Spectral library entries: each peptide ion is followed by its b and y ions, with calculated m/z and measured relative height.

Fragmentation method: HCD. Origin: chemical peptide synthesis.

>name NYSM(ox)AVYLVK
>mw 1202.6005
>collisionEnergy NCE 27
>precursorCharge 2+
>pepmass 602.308
> 147.113 240 y1
> 246.181 100 y2
> 278.114 390 b2
> 359.265 90 y3
> 365.146 60 b3
> 420.238 50 y7^2
> 463.754 90 y8^2
> 522.329 190 y4
> 545.286 170 y9^2
> 583.218 30 b5
> 621.397 90 y5
> 682.286 20 b6
> 692.434 230 y6
> 839.470 250 y7
> 926.502 1000 y8
> 958.434 20 b8
//

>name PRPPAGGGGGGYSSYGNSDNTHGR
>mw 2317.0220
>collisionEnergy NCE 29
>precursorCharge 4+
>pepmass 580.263
> 175.119 30 y1
> 185.103 40 y3^2
> 232.140 170 y2
> 254.161 340 b2
> 260.156 50 b5^2
> 288.666 60 b6^2
> 292.649 70 y5^2
> 317.177 120 b7^2
> 345.688 200 b8^2
> 350.162 30 y6^2
> 351.214 50 b3
> 369.199 130 y3
> 374.198 230 b9^2
> 393.678 80 y7^2
> 402.709 190 b10^2
> 431.220 320 b11^2
> 432.185 30 y12^3
> 450.700 80 y8^2
> 470.247 60 y4
> 479.210 430 y9^2
> 486.540 50 y13^3
> 512.752 300 b12^2
> 519.304 180 b5
> 543.561 40 y16^3
> 556.268 220 b13^2
> 560.742 520 y10^2
> 562.568 50 y17^3
> 576.325 100 b6
> 581.575 60 y18^3
> 584.290 150 y5
> 599.784 100 b14^2
> 600.582 30 y19^3
> 604.258 560 y11^2
> 633.347 210 b7
> 647.774 1000 y12^2
> 656.612 30 y21^3
> 681.315 40 b15^2
> 688.963 130 y22^3
> 690.368 180 b8
> 699.317 120 y6
> 709.826 40 b16^2
> 729.306 190 y13^2
> 740.997 20 y23^3
> 747.390 160 b9
> 757.816 160 y14^2
> 786.349 280 y7
> 804.411 100 b10
> 814.838 120 y16^2
> 843.349 80 y17^2
> 861.433 310 b11
> 867.877 30 b19^2
> 900.392 140 y8
> 935.889 20 y20^2
> 957.413 260 y9
> 1024.496 90 b12
> 1120.477 50 y10
> 1207.509 40 y11
//

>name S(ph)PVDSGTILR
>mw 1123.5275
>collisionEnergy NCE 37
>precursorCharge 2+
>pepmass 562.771
> 175.119 210 y1
> 265.058 20 b2
> 288.203 40 y2
> 364.127 70 b3
> 401.287 40 y3
> 479.272 30 y9^2
> 502.335 40 y4
> 559.356 140 y5
> 646.388 530 y6
> 761.415 1000 y7
> 860.484 230 y8
> 957.536 40 y9
//

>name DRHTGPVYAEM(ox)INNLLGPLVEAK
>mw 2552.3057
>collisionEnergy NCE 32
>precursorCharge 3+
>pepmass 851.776
> 147.113 110 y1
> 218.150 210 y2
> 272.135 80 b2
> 284.135 20 b5^2
> 332.662 70 b6^2
> 347.193 260 y3
> 382.196 210 b7^2
> 409.194 90 b3
> 446.261 160 y4
> 463.728 240 b8^2
> 499.246 300 b9^2
> 510.242 70 b4
> 563.767 560 b10^2
> 567.263 110 b5
> 637.285 780 b11^2
> 656.398 330 y6
> 693.827 120 b12^2
> 713.419 1000 y7
> 750.849 190 b13^2
> 763.385 390 b7
> 807.870 440 b14^2
> 814.440 20 y15^2
> 826.503 740 y8
> 864.412 360 b15^2
> 920.954 90 b16^2
> 926.448 260 b8
> 939.587 220 y9
> 949.465 70 b17^2
> 997.485 160 b9
> 1022.543 20 y19^2
> 1053.630 180 y10
> 1126.528 220 b10
> 1167.673 270 y11
> 1273.563 90 b11
> 1280.757 90 y12
> 1386.647 50 b12
> 1427.793 30 y13
//

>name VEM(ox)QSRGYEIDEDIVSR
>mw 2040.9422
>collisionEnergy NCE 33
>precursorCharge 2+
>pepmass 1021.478
> 175.119 250 y1
> 474.303 1000 y4
> 589.330 250 y5
> 718.373 750 y6
> 833.400 125 y7
> 907.423 250 y15^2
> 946.484 375 y8
> 1295.611 250 y11
> 1324.584 125 b11
> 1568.653 125 b13
//

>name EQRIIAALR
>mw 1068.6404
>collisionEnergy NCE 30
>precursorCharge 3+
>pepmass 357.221
> 175.119 250 y1
> 288.203 120 y2
> 359.240 320 y3
> 406.777 90 y7^2
> 414.210 140 b3
> 430.277 1000 y4
> 470.806 120 y8^2
> 527.294 80 b4
> 543.361 150 y5
//

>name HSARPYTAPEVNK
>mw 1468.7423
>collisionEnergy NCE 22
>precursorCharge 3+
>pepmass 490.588
> 147.113 20 y1
> 225.098 10 b2
> 261.156 20 y2
> 360.224 20 y3
> 442.722 20 b8^2
> 491.249 1000 b9^2
> 555.770 80 b10^2
> 605.304 60 b11^2
> 623.333 30 y11^2
> 662.326 40 b12^2
> 666.849 90 y12^2
//

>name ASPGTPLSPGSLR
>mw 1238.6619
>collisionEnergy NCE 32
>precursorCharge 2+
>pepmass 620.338
> 159.076 50 b2
> 175.119 50 y1
> 256.129 400 b3
> 313.151 20 b4
> 413.743 200 y8^2
> 414.198 40 b5
> 464.267 50 y9^2
> 529.309 270 y5
> 541.304 270 y11^2
> 616.341 280 y6
> 729.425 90 y7
> 826.478 1000 y8
> 927.526 50 y9
> 984.547 110 y10
> 1081.600 50 y11
//

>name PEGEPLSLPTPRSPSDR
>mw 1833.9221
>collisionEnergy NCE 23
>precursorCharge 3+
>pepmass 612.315
> 175.119 50 y1
> 227.103 210 b2
> 284.124 40 b3
> 413.167 380 b4
> 506.762 40 y9^2
> 563.304 20 y10^2
> 606.820 70 y11^2
> 623.304 10 b6
> 663.362 20 y12^2
> 711.889 1000 y13^2
> 776.410 30 y14^2
> 804.921 610 y15^2
> 830.912 40 b16^2
> 869.442 180 y16^2
//

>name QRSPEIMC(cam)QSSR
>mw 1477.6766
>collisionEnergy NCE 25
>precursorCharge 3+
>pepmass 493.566
> 175.119 48 y1
> 262.151 48 y2
> 299.651 113 b5^2
> 319.140 194 y5^2
> 349.183 210 y3
> 356.193 145 b6^2
> 384.660 226 y6^2
> 421.713 113 b7^2
> 441.202 32 y7^2
> 477.242 403 y4
> 501.728 48 b8^2
> 598.294 726 b5
> 637.272 1000 y5
> 711.378 742 b6
> 768.313 484 y6
> 842.419 177 b7
> 881.397 48 y7
> 1002.450 16 b8
//

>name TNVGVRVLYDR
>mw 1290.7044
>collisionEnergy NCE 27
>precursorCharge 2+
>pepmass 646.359
> 175.119 1000 y1
> 216.098 210 b2
> 290.146 20 y2
> 315.166 50 b3
> 372.188 30 b4
> 453.209 40 y3
> 471.256 20 b5
> 538.814 40 y9^2
> 566.293 30 y4
> 595.836 30 y10^2
> 627.357 40 b6
> 665.362 80 y5
> 726.426 30 b7
> 839.510 50 b8
> 1002.573 30 b9
> 1117.600 650 b10
//

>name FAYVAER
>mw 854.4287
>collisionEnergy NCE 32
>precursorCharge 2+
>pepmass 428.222
> 175.119 290 y1
> 219.113 230 b2
> 304.162 40 y2
> 375.199 370 y3
> 382.176 30 b3
> 474.267 450 y4
> 637.330 1000 y5
> 708.367 420 y6
//